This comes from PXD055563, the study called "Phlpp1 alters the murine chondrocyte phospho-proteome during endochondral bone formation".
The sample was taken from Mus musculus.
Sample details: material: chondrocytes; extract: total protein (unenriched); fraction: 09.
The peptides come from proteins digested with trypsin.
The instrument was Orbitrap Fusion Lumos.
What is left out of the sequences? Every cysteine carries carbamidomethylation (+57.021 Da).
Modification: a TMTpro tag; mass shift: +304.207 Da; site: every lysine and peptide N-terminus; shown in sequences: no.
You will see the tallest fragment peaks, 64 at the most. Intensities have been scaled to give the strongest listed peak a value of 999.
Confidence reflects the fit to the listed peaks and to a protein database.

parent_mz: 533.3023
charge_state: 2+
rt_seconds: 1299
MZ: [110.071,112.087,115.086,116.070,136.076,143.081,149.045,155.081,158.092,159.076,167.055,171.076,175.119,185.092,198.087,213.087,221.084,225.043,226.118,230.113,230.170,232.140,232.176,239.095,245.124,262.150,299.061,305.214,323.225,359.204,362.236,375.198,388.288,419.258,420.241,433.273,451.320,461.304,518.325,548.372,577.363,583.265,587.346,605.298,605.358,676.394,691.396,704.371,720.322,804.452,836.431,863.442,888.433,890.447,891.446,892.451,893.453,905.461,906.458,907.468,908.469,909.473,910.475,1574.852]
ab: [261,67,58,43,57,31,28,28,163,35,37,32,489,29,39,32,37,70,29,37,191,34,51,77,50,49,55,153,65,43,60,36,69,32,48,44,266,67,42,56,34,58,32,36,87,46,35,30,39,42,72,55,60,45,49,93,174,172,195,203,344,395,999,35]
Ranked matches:
1. GVGSAQSR, 0.99
Chemical formula: C37[13C]7H77N13[15N]2O15 | Calculated mass: 1064.5899 Da | Precursor mass error: +0.1 ppm | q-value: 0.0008 | Protein: Tonsoku-like protein (Tonsl, Q6NZL6) | Position in protein: 797-804 | Species: Mus musculus | Observed mass: 1064.590 Da | Stretches of unproven order: none
Labelled peaks: 175.119 (y1), 158.092 (y1-NH3), 305.214 (whole tag), 605.358 (b4), 461.304 (b2), 112.087 (imm. R-NH3), 362.236 (b1), 245.124 (y2-NH3), 262.150 (y2), 676.394 (b5), 804.452 (b6), 518.325 (b3), 605.298 (y6), 577.363 (a4), 587.346 (b4-H2O), 704.371 (y7)